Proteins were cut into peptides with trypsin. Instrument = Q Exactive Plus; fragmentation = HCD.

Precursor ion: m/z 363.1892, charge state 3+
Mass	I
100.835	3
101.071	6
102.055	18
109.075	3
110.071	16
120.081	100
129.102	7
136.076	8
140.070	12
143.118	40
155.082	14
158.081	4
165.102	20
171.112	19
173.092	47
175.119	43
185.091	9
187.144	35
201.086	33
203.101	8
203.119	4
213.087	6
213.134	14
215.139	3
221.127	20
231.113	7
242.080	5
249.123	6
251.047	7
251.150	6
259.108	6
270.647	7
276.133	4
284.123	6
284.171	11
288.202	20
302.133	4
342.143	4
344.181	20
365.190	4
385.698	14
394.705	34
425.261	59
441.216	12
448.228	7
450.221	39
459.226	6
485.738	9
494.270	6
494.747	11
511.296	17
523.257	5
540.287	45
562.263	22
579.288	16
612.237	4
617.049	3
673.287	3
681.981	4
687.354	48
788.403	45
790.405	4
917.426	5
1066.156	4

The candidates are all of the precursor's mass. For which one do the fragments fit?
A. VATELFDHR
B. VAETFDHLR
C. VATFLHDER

B
Matched b and y ion counts: 6 for A, 13 for B and 4 for C.

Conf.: 0.99
Explained peaks: 102.06: imm E, 110.07: imm H, 120.08: imm F, 143.12: a2, 171.11: b2, 173.09: int. AE-CO, 175.12: y1, 201.09: int. AE, 213.13: y3++, 221.13: int. TF-CO, 231.11: int. TF-H2O, 249.12: int. TF, 251.15: int. HL, 270.65: y4++, 284.12: int. AET-H2O, 288.20: y2, 302.13: int. AET, 344.18: y5++, 385.70: y6-H2O++, 394.71: y6++, 425.26: y3, 450.22: y7-H2O++, 459.23: y7++, 485.74: y8-H2O++, 494.75: y8++, 523.26: y4-NH3, 540.29: y4, 687.35: y5, 788.40: y6